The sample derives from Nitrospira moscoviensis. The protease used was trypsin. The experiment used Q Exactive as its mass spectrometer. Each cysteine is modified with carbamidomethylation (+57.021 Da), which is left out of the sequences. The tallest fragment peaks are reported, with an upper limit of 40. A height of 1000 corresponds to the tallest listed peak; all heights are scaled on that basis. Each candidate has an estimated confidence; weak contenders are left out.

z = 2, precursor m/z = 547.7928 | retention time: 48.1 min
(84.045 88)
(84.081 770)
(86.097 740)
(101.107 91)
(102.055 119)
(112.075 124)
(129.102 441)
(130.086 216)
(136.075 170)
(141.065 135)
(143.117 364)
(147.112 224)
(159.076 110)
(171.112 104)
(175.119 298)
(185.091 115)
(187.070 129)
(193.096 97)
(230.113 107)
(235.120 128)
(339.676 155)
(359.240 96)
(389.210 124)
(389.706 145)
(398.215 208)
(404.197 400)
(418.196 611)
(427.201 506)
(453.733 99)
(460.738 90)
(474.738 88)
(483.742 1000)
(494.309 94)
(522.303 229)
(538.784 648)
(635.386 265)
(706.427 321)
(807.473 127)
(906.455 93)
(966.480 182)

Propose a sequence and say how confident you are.
ADTTALYALR
Reliability: 99%

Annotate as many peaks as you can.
{"86.097": "imm. L/I", "538.784": "precursor-H2O^2", "706.427": "y6", "175.119": "y1", "635.386": "y5", "522.303": "y4", "136.075": "imm. Y", "187.070": "b2", "807.473": "y7", "159.076": "a2", "359.240": "y3"}

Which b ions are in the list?
b2.

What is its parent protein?
Uncharacterized protein (NITMOv2_2529, A0A0K2GEC7), residues 2 to 11.

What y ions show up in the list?
y1, y3, y4, y5, y6 and y7.